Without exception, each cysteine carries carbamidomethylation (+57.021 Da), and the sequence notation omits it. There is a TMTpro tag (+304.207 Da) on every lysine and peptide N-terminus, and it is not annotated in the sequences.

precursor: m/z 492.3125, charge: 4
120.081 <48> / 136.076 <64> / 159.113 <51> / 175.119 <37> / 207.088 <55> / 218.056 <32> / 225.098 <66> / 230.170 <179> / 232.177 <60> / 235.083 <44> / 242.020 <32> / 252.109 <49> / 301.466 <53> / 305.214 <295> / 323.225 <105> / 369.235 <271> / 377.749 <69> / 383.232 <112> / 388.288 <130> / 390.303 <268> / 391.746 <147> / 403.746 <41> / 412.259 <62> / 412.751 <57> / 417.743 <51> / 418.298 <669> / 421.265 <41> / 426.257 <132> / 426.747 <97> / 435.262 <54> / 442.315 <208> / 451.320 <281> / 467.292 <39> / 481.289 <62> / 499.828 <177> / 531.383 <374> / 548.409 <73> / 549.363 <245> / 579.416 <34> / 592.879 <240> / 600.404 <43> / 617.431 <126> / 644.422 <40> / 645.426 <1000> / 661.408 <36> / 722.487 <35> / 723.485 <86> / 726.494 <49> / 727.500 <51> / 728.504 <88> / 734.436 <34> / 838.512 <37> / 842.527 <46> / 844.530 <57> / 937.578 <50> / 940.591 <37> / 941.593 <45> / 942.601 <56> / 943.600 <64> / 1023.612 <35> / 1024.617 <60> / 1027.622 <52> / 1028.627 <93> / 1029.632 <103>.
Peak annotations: HS-H2O internal (207.088), HS internal (225.098), NH internal (252.109), intact tag (305.214), b4-NH3 2+ (383.232), a1 (390.303), b4 2+ (391.746), b1 (418.298), b5-H2O 2+ (426.257), b5-NH3 2+ (426.747), b5 2+ (435.262), y2 2+ (442.315), y1 (451.320), y3 2+ (499.828), b2 (531.383), y4 2+ (549.363), y5 2+ (592.879), a3 (617.431), b3 (645.426), y6 2+ (661.408), SVDK internal (734.436)
Possible sequences:
1. ILNHSVDKK, probability 99%
Modifications: only the fixed ones | Molecular formula: C70[13C]21H155N17[15N]6O23 | Mass error: +0.8 ppm | Share of listed intensity explained: 63% | Bonds covered: 8 of 8 | Protein match: Chromodomain-helicase-DNA-binding protein 4 (Chd4, Q6PDQ2) | Taxon: Mus musculus | Precursor neutral mass: 1965.221 Da

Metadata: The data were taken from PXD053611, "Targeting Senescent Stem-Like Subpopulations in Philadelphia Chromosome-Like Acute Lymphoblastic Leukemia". In terms of species, the sample is from Mus musculus. Sample conditions: run type: fraction series; material: leukemia cells from xenograft; health: CRLF2-rearranged Ph-like B-cell acute lymphoblastic leukemia; treatment: ruxolitinib in vivo; extract: TiO2 phosphopeptide enrichment; mixed channels: ruxolitinib 0, 3, 7, 28, 56 days in two xenograft models; fraction: 20. Cleavage enzyme: trypsin. The instrument was Q Exactive HF, and the fragmentation method was HCD.